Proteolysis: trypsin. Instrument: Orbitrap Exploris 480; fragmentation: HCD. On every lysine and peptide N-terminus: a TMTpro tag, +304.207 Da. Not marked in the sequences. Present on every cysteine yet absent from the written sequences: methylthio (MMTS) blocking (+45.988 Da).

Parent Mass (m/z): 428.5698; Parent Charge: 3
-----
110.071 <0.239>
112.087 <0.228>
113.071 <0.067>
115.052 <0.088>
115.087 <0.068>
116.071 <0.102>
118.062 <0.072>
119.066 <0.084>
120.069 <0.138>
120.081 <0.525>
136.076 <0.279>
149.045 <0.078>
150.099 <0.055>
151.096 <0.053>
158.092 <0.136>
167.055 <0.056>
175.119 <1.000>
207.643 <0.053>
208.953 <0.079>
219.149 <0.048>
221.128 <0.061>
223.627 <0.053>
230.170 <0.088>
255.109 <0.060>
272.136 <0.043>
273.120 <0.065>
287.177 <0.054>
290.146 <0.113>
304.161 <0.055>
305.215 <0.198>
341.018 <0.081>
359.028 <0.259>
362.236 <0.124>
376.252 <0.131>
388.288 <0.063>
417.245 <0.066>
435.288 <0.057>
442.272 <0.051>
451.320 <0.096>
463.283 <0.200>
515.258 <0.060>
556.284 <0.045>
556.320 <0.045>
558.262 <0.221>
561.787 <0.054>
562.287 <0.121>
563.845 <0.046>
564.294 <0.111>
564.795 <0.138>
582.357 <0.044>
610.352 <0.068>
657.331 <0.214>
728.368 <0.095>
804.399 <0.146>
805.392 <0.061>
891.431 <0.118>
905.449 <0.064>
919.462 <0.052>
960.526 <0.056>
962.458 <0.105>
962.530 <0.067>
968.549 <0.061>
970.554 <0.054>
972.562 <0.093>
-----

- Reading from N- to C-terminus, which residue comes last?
  Arginine [R].

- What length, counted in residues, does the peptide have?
  8 amino acid residues.

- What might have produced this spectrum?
  GTFVERDR
Assignment confidence: 99%

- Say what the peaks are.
  112.087: imm R-NH3
120.081: imm F
158.092: y1-NH3
175.119: y1
223.627: y3 2+
272.136: y2-H2O
273.120: y2-NH3
290.146: y2
305.215: whole tag
362.236: b1
435.288: a2
463.283: b2
558.262: y4-NH3
582.357: a3
610.352: b3
657.331: y5-NH3
804.399: y6-NH3
905.449: y7-NH3